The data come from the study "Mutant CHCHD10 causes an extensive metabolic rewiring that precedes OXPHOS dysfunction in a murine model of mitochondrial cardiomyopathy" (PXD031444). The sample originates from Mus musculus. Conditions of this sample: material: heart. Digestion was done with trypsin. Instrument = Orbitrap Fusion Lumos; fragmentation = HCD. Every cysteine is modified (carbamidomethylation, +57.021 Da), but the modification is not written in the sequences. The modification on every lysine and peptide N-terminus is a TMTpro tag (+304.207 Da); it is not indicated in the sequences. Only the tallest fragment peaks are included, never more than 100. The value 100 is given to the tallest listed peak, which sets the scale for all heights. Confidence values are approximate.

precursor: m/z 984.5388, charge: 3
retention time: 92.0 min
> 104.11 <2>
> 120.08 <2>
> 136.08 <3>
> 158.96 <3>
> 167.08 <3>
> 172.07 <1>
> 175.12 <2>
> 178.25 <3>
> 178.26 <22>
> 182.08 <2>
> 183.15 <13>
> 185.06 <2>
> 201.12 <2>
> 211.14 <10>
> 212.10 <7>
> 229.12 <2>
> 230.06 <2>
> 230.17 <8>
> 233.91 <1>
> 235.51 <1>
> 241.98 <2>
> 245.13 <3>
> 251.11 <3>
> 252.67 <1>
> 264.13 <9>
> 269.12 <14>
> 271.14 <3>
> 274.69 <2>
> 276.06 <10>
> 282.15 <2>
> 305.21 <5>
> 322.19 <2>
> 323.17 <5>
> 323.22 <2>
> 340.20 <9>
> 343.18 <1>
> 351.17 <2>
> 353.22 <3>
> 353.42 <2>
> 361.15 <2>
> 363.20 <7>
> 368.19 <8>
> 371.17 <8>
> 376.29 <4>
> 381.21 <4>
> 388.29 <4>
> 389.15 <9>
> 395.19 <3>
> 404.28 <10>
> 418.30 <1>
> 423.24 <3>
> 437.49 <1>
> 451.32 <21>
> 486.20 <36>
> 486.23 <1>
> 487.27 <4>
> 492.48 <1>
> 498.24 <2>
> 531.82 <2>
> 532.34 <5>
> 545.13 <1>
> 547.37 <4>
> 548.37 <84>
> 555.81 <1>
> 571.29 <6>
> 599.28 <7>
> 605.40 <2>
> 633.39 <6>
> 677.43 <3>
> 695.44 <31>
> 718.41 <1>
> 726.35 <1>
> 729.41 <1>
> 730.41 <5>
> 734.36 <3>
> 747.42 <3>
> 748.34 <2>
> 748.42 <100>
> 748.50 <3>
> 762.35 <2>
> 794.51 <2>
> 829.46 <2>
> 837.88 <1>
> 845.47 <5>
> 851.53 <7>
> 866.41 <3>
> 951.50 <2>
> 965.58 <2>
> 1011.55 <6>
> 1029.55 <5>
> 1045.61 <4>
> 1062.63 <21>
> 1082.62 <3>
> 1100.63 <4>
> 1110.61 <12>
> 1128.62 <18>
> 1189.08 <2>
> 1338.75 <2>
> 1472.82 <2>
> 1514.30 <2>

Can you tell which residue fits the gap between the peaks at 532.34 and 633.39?
The spacing of 101.05 matches threonine (T), whose residue mass is 101.05.

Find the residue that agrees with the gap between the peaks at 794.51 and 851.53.
For a gap of 57.02, the match is glycine (G), with residue mass 57.02.

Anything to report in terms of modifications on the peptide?
No, nothing to report.

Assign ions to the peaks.
y1 at 451.32, y2 at 548.37, y2²⁺ at 274.69, y3 at 695.44, y4 at 794.51, y5 at 851.53, y6 at 965.58, y7 at 1062.63, y7²⁺ at 531.82, b1 at 404.28, b2 at 532.34, b3 at 633.39, b4 at 748.42, b5 at 845.47, b7 at 1029.55, b8 at 1128.62, b10 at 1338.75, y3-H2O at 677.43, y7-NH3 at 1045.61, b4-H2O at 730.41, b7-H2O at 1011.55, b8-H2O at 1110.61, a1 at 376.29, a3 at 605.40, a8 at 1100.63, int NG at 172.07, int PI-CO at 183.15, int DL-CO at 201.12, int PI at 211.14, int PN at 212.10, int DL at 229.12, int FP at 245.13, int PPS-H2O at 264.13, int PNG at 269.12, int NGV at 271.14, int CD at 276.06, int PPS at 282.15, int PNGV at 368.19, int PIC at 371.17, int PPSV at 381.21, int ICD at 389.15, int PICD at 486.20, int PICDL at 599.28, int PICDLY at 762.35, imm F at 120.08, imm Y at 136.08, intact tag at 305.21

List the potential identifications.
1. VQTDPPSVPICDLYPNGVFPK (prob. 99%)

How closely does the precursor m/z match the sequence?
We calculate m/z 984.5326, so the error is +6.3 ppm.